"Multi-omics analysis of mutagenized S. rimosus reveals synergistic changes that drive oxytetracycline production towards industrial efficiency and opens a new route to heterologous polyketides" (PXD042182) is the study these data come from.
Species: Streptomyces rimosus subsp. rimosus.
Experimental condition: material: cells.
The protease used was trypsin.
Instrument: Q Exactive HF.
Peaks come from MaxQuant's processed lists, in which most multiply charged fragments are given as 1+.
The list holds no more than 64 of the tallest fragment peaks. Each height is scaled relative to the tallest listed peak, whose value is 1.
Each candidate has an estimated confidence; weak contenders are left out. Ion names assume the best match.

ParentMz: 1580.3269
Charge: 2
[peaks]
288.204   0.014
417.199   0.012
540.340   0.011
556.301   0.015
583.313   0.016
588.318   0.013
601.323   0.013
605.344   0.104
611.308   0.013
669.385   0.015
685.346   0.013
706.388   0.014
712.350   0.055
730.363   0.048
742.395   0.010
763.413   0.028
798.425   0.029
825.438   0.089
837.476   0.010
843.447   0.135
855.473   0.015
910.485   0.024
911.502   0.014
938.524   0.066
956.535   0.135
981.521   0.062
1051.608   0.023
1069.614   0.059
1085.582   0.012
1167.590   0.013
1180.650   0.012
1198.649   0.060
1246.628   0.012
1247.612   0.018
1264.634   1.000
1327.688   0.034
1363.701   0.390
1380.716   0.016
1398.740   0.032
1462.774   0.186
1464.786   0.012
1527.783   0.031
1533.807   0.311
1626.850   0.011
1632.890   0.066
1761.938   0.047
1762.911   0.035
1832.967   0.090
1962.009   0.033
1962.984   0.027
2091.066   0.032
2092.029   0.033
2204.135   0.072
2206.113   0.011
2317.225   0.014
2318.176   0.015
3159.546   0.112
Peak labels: 288.204 y2; 605.344 y5; 706.388 y6; 763.413 y7; 910.485 y8; 981.521 y9; 1167.590 y11; 1264.634 y12; 1363.701 y13; 1462.774 y14; 1533.807 y15; 1632.890 y16; 1761.938 y17; 1832.967 y18; 1962.009 y19; 2091.066 y20; 2204.135 y21; 2317.225 y22; 417.199 b4; 601.323 b6; 730.363 b7; 843.447 b8; 956.535 b9; 1069.614 b10; 1198.649 b11; 1327.688 b12; 1398.740 b13; 1527.783 b14; 1626.850 b15; 588.318 y5-NH3; 1246.628 y12-H2O; 1247.612 y12-NH3; 583.313 b6-H2O; 712.350 b7-H2O; 825.438 b8-H2O; 938.524 b9-H2O; 1051.608 b10-H2O; 1180.650 b11-H2O; 1380.716 b13-H2O
Interpretation: TSVELAELILEEAEVAVVPGEAFGTPGYLR
Assignment confidence: 0.99
Molecular formula: C143H227N33O47; Precursor error: +0.2 ppm; Bond coverage: 21 of 29; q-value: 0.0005; Protein: Aminotransferase (SRIMR7_22210, A0ABY3Z8T3); Position in protein: 359-388; Species: Streptomyces rimosus; Measured neutral mass: 3158.639 Da; Order not fixed by the main ion series: T1-E4, L5-A6, G20-E21, P26-Y28, L29-R30